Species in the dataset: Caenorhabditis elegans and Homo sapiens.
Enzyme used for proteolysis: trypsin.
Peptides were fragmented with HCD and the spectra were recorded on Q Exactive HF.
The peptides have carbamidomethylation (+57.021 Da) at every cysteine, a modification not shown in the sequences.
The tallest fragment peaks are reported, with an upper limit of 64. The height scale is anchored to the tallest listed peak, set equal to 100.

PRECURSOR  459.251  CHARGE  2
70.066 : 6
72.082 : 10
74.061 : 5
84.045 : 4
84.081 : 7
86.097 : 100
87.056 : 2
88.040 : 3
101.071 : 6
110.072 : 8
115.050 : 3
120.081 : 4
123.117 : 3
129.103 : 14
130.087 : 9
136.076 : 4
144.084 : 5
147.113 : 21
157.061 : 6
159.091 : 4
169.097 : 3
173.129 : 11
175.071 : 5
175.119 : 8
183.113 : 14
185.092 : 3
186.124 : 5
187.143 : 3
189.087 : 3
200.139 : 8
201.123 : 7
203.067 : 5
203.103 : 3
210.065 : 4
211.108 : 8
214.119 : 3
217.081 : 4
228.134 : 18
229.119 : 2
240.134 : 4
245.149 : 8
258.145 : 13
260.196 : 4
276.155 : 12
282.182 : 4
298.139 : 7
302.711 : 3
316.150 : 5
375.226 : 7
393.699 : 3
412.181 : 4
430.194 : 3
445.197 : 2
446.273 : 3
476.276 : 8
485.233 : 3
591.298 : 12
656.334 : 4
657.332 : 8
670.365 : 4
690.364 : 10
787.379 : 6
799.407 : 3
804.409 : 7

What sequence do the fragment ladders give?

Converting the precursor at m/z 459.251 (2+) to neutral mass gives 916.487 Da.

y ions in order from the C-terminus, measured from water plus a proton (19.018):
y1 147.113: +128.095 = K
y2 276.155: +129.042 = E
y3 375.226: +99.071 = V
y4 476.276: +101.050 = T
y5 591.298: +115.022 = D
y6 690.364: +99.066 = V
y7 804.409: +114.045 = N
The whole peptide (MH+) lies 113.09 above the last y ion, matching L/I

Result: LNVDTVEK, 916.487 Da (calculated). The steps do not tell L from I, so the letters chosen there are not shown by the ladders.

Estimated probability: 99%
Labelled peaks:
mz,ion
72.082,Imm-V
74.061,Imm-T
84.045,Imm-E-H2O
84.081,Imm-K-NH3
86.097,Imm-L/I
87.056,Imm-N
88.040,Imm-D
129.103,y1-H2O
130.087,y1-NH3
147.113,y1
173.129,TV-CO internal
183.113,TV-H2O internal
186.124,NV-CO internal
189.087,DT-CO internal
200.139,a2
201.123,TV internal
211.108,b2-NH3
214.119,NV internal
217.081,DT internal
228.134,b2
229.119,VE internal
258.145,y2-H2O
276.155,y2
298.139,VDT-H2O internal
316.150,VDT internal
375.226,y3
393.699,y7-H2O++
430.194,NVDT internal
476.276,y4
591.298,y5
690.364,y6
787.379,y7-NH3
804.409,y7